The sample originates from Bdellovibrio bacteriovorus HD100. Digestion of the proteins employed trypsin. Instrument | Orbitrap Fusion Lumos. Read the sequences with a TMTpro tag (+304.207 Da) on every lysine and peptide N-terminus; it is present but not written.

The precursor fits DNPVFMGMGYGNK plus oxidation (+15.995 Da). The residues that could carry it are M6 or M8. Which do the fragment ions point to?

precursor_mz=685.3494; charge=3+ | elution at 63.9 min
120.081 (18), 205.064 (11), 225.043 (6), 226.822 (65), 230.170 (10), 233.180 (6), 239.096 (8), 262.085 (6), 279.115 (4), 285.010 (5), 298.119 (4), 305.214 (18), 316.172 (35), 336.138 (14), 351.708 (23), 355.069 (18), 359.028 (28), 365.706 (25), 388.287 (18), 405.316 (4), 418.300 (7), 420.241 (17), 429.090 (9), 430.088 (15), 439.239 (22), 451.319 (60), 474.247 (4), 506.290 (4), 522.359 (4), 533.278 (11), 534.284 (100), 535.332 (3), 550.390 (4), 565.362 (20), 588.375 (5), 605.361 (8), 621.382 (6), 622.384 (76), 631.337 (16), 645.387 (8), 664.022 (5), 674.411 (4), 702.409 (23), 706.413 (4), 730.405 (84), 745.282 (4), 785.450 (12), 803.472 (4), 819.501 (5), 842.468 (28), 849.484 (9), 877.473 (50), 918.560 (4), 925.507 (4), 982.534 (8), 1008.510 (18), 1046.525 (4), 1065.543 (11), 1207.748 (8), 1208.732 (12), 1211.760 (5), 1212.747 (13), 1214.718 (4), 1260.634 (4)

The fragment evidence, b6 at 1008.510, y7 at 1046.525 and b7 at 1065.543, agrees with M8 but not with M6. The residue carrying it is M8: DNPVFMGM[Oxidation]GYGNK.

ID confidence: 0.99
Fragment assignments: 534.284 b2, 730.405 b4, 622.384 y3, 451.319 y1, 877.473 b5, 842.468 y5, 702.409 a4, 565.362 y2, 120.081 imm F, 1008.510 b6, 305.214 tag ion, 420.241 b1, 631.337 b3, 336.138 internal-FMG, 785.450 y4, 1065.543 b7, 205.064 internal-GM[Oxidation], 849.484 a5, 605.361 y3-NH3, 262.085 internal-GM[Oxidation]G, 279.115 internal-FM, 506.290 a2, 1260.634 y9-CH4SO, 1046.525 y7, 925.507 y6-CH4SO